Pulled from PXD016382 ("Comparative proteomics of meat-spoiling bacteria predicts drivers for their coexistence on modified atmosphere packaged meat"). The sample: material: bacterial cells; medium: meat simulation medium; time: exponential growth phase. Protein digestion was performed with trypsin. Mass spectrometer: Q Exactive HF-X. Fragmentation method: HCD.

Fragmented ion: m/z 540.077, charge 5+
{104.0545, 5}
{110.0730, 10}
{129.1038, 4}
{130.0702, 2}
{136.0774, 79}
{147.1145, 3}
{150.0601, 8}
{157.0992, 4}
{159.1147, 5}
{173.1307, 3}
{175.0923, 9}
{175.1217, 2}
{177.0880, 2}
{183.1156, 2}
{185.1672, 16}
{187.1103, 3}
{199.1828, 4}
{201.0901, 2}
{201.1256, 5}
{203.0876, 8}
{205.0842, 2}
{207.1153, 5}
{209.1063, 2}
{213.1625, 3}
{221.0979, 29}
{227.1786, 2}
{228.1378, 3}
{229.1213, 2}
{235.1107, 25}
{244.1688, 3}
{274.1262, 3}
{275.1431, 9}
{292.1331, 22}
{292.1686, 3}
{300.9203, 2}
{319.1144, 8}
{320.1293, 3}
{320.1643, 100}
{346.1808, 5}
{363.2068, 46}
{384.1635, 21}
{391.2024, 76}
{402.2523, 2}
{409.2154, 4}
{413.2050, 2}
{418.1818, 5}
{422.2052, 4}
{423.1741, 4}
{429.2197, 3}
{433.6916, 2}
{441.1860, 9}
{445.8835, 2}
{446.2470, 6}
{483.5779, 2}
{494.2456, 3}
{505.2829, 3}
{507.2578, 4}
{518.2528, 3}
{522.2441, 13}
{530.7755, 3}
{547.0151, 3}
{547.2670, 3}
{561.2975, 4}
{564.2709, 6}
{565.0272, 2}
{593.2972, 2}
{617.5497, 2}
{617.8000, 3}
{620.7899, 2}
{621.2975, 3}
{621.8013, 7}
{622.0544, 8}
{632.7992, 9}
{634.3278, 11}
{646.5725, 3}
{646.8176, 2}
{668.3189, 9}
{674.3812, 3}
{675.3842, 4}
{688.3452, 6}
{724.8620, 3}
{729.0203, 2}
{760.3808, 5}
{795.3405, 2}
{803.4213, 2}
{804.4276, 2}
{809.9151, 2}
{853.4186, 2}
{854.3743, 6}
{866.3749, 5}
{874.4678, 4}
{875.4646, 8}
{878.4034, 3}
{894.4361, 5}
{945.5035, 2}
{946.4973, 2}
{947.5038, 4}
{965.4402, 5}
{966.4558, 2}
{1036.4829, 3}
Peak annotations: y1 +R 175.1217 | y3 +QV 402.2523 | y6 +GND 688.3452 | y7^2 +H 413.2050 | y11^2 564.2709 | y12^2 +H 632.7992 | y12^3 422.2052 | y13^2 +A 668.3189 | y13^3 445.8835 | y14^2 +I 724.8620 | y14^3 483.5779 | y15^2 +A 760.3808 | y15^3 507.2578 | y16^2 +V 809.9151 | y21^3 729.0203 | b2 +LV 213.1625 | y9-NH3 966.4558 | y18-NH3^2 894.4361 | a2 185.1672 | imm. H 110.0730
Call: LVDIAHENDAVAIAHGSTGHGNDQVR, 0.90
Modifications: none
Chemical formula: C112H178N38O40
Matched intensity: 12%
Precursor neutral mass: 2695.349 Da
Order not fixed by the main ion series: L1-V2, D3-A5, H6-A10, G16-G19, G21-D23, Q24-V25